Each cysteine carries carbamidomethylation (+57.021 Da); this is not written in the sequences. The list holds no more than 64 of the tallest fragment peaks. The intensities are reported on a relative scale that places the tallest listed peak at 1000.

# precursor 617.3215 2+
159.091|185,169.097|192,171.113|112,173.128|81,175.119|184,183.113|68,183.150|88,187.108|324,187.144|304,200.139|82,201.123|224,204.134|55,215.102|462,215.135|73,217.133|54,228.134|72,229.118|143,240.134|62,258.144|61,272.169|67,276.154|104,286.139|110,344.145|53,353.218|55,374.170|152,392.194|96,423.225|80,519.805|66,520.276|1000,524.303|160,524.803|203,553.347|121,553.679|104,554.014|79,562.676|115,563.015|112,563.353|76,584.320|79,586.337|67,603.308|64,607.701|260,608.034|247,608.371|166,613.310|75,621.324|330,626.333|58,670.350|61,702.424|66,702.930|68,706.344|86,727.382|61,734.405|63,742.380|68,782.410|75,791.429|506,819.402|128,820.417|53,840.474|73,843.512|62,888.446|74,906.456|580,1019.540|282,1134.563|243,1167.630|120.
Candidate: VDLDGLTPFEK
P(correct): 99%
Modifications: none | Elemental formula: C56H88N12O19 | Monoisotopic mass: 1232.6289 Da | Mass error: -0.3 ppm | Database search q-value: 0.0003 | Measured neutral mass: 1232.628 Da | Order taken from the database: E10-K11
Assigned peaks:
276.154,y2+ +EK
423.225,y3+ +F
520.276,y4+ +P
621.324,y5+ +T
734.405,y6+ +L
791.429,y7+ +G
906.456,y8+ +D
1019.540,y9+ +L
1134.563,y10+ +D
215.102,b2+ +VD
258.144,y2-H2O+
603.308,y5-H2O+
888.446,y8-H2O+
187.108,a2+
171.113,internal GL
201.123,internal DL-CO
229.118,internal DL
286.139,internal LDG
344.145,internal DLD
374.170,internal PFE

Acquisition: The material is from Nicotiana benthamiana. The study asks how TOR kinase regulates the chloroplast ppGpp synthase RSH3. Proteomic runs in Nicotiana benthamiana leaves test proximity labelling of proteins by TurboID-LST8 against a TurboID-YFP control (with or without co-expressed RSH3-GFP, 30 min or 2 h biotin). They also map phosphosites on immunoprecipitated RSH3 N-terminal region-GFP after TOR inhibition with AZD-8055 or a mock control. Recorded for this sample: material: leaf; treatment: vehicle (DMSO). The protease here was trypsin. Instrument: Q Exactive (fragmentation by HCD).